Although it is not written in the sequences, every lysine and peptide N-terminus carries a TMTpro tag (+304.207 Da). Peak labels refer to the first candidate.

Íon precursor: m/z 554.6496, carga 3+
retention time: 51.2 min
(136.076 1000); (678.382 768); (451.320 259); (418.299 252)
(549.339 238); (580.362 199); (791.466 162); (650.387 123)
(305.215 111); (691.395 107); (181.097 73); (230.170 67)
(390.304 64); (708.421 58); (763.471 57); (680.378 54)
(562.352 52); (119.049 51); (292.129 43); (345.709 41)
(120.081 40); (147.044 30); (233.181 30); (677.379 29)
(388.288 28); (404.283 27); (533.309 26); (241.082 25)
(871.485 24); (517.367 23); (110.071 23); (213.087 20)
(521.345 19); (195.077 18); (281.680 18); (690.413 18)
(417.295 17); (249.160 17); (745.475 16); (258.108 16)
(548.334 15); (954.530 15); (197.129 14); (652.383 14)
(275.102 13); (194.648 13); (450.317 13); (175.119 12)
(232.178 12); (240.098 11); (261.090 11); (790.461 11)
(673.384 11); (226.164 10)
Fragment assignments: 451.320: y1 +K | 226.164: y1++ | 580.362: y2 +E | 708.421: y3 +Q | 871.485: y4 +Y | 418.299: b1 +L | 549.339: b2 +M | 678.382: b3 +E | 791.466: b4 +I | 954.530: b5 +Y | 562.352: y2-H2O | 281.680: y2-H2O++ | 690.413: y3-H2O | 691.395: y3-NH3 | 345.709: y3-H2O++ | 390.304: a1 | 521.345: a2 | 650.387: a3 | 763.471: a4 | 240.098: int. QE-H2O | 258.108: int. QE | 261.090: int. ME | 292.129: int. YQ | 136.076: imm Y | 305.215: whole tag
Best match: LMEIYQEK, probability 99%
Modifications: only the fixed ones; Chemical formula: C63[13C]14H126N12[15N]4O21S; Precursor mass error: -5.1 ppm; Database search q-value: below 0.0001; Precursor neutral mass: 1660.927 Da

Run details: The sample comes from Homo sapiens. The peptides result from digestion with trypsin. Mass spectrometer Orbitrap Exploris 480, fragmentation HCD.